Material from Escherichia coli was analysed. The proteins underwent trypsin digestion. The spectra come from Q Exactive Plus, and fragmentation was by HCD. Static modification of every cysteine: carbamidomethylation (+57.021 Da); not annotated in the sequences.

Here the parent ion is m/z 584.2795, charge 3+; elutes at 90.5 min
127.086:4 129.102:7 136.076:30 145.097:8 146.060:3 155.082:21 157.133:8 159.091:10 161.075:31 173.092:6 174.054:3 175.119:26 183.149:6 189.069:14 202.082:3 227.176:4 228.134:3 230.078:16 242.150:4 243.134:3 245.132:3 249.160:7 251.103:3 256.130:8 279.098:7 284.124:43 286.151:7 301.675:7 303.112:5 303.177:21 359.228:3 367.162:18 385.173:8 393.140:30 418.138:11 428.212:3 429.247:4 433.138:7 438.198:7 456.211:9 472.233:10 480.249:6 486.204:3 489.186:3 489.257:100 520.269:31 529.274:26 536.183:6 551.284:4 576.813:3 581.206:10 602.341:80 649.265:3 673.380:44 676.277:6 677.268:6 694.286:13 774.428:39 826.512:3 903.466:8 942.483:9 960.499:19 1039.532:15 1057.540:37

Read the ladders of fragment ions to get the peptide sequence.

For the precursor at m/z 584.2795 in charge state 3+, the neutral mass is 1749.817 Da.

The y ladder begins at 19.018 (water plus a proton) and is read from the C-terminus:
y1 175.119: +156.101 = R
y2 303.177: +128.058 = Q
y3 489.257: +186.080 = W
y4 602.341: +113.084 = L/I
y5 673.380: +71.039 = A
y6 774.428: +101.048 = T
y7 903.466: +129.038 = E
y8 960.499: +57.033 = G
y9 1057.540: +97.041 = P
Step from the last y ion to MH+: 693.28 = an unresolved gap

The b ions, taken from the N-terminus, build up from a proton (1.007):
b2 189.069: +188.062 = tentatively G + M, or S + T, order unknown
b3 303.112: +114.043 = N
b4 418.138: +115.026 = D
b5 581.206: +163.068 = Y
b6 694.286: +113.080 = L/I

Together the steps give [188.062 Da]NDYLPGETALWQR, with each open stretch written as its mass. L stands for leucine or isoleucine, which have the same mass.

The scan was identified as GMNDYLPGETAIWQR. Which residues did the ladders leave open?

188.062: GM, 188.062 by calculation
Peptide mass: 1749.814 Da (calculated).

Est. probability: 0.99
Fragment annotation:
127.086 internal-PG-CO
136.076 imm. Y
145.097 internal-TA-CO
155.082 internal-PG
159.091 imm. W
161.075 a2
173.092 internal-TA
175.119 y1
189.069 b2
202.082 internal-ND-CO
230.078 internal-ND
245.132 y3++
251.103 internal-DY-CO
279.098 internal-DY
284.124 internal-PGE
286.151 y2-NH3
301.675 y4++
303.112 b3
303.177 y2
385.173 internal-PGET
393.140 internal-NDY
418.138 b4
456.211 internal-PGETA
472.233 y3-NH3
489.257 y3
520.269 y9-H2O++
529.274 y9++
576.813 y10-H2O++
581.206 b5
602.341 y4
673.380 y5
676.277 b6-H2O
694.286 b6
774.428 y6
903.466 y7
942.483 y8-H2O
960.499 y8
1039.532 y9-H2O
1057.540 y9